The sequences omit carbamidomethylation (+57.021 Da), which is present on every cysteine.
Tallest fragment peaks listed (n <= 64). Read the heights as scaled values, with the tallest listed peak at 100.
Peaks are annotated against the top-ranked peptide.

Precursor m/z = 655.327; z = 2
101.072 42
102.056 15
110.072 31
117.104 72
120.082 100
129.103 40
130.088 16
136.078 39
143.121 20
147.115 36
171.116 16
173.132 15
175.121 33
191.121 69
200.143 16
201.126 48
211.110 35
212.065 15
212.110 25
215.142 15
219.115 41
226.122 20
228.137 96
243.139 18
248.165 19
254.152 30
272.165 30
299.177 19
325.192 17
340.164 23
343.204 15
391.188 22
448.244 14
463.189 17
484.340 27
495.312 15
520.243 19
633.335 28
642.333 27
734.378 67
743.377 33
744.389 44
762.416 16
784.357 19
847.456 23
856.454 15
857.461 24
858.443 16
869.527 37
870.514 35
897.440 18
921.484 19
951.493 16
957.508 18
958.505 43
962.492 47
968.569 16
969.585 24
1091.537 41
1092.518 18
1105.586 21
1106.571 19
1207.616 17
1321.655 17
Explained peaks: y1 +R (175.12), y4 +ESE (520.24), y5 +L (633.34), y6 +T (734.38), y7 +I (847.46), y8 +D (962.49), y9 +E (1091.54), b2 +AF (219.12), b4 +ED (463.19), a2 (191.12), Imm-E (102.06), Imm-F (120.08)
Peptide: AFEDITLESER
Match confidence: confident
Modifications: none
Chemical formula: C56H88N14O22
Theoretical neutral mass: 1308.6198 Da
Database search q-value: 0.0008
Protein: Pre-mRNA-processing factor 40 homolog A (PRPF40A, O75400)
Protein's organism: Homo sapiens
Precursor neutral mass: 1308.639 Da

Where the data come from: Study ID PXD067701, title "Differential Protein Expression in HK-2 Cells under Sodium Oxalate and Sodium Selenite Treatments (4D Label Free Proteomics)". The sample was taken from Homo sapiens. Enzyme used for proteolysis: trypsin. Mass spectrometer Q Exactive, fragmentation HCD.